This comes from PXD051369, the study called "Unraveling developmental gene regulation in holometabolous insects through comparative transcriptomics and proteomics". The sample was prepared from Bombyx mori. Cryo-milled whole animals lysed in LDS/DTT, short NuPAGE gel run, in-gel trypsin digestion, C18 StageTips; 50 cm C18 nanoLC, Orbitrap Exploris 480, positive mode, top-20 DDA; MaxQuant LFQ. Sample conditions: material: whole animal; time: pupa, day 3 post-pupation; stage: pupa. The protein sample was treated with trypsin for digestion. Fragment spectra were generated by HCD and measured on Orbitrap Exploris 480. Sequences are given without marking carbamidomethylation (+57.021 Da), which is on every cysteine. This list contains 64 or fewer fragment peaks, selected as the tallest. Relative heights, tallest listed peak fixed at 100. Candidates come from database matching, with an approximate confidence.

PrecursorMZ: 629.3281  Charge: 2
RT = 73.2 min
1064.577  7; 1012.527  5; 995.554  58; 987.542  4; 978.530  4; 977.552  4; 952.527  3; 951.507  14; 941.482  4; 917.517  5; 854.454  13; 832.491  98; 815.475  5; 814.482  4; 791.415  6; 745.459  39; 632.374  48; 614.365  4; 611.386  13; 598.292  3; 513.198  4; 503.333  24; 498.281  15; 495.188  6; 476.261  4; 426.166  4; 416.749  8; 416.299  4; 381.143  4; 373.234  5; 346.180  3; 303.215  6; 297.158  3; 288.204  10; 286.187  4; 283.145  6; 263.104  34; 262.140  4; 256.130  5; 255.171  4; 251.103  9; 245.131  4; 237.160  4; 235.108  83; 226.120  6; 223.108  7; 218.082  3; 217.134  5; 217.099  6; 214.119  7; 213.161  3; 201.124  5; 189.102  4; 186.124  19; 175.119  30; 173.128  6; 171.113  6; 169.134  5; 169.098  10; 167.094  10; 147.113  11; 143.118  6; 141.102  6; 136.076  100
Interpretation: N(deam)FYSIESIKR
Confidence: very likely
Modifications: deamidation on N1
Chemical formula: C57H88N14O18
Calculated mass: 1256.6401 Da
Matched intensity: 72%
Species: Bombyx mori
Peaks accounted for: y1 175.119, y2 303.215, y3 416.299, y4 503.333, y5 632.374, y6 745.459, y6 2+ 373.234, y7 832.491, y7 2+ 416.749, y8 995.554, y8 2+ 498.281, b2 263.104, b3 426.166, b4 513.198, y2-NH3 286.187, y5-H2O 614.365, y7-H2O 814.482, y8-H2O 977.552, y8-NH3 978.530, b4-H2O 495.188, a2 235.108, int. SI-CO 173.128, int. SI 201.124, int. YS-CO 223.108, int. YS 251.103, Imm-Y 136.076